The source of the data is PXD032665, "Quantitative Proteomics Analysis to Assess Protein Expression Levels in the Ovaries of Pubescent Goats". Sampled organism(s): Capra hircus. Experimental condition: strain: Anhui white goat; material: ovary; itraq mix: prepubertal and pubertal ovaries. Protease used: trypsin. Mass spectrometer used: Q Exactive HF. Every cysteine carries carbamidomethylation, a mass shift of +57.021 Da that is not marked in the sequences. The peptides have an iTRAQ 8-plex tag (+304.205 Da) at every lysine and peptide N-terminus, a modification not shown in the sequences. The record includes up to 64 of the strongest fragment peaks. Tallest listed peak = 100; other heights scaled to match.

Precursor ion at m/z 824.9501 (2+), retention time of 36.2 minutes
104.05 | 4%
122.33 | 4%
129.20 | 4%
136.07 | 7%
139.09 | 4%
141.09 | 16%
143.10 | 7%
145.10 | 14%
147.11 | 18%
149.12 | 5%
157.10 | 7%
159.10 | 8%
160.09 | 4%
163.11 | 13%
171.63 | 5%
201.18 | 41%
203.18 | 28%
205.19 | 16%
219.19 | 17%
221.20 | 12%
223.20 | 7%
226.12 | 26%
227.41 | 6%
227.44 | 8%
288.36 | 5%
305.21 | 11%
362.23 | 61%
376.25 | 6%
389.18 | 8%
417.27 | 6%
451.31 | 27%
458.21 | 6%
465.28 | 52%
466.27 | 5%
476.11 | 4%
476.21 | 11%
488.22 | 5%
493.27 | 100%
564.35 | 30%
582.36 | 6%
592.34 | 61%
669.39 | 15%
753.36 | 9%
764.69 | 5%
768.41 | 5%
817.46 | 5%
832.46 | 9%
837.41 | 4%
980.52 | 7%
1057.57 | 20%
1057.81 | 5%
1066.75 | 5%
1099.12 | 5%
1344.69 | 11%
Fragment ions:
M immonium 104.05
Y immonium 136.07
internal-PQ 226.12
tag ion 305.21
b1 362.23
y1 451.31
a2 465.28
b2 493.27
a3 564.35
y2 582.36
b3 592.34
y3 669.39
b5 817.46
y4 832.46
b6 980.52
y6 1057.57
Top candidate: GMVPQYSMK
Estimated probability: 0.99
Modified residues: only the fixed ones | Chemical formula: C59[13C]14H121N17[15N]2O19S2 | Calculated monoisotopic mass: 1647.8938 Da | Error: -4.9 ppm | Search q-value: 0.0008 | Measured neutral mass: 1647.886 Da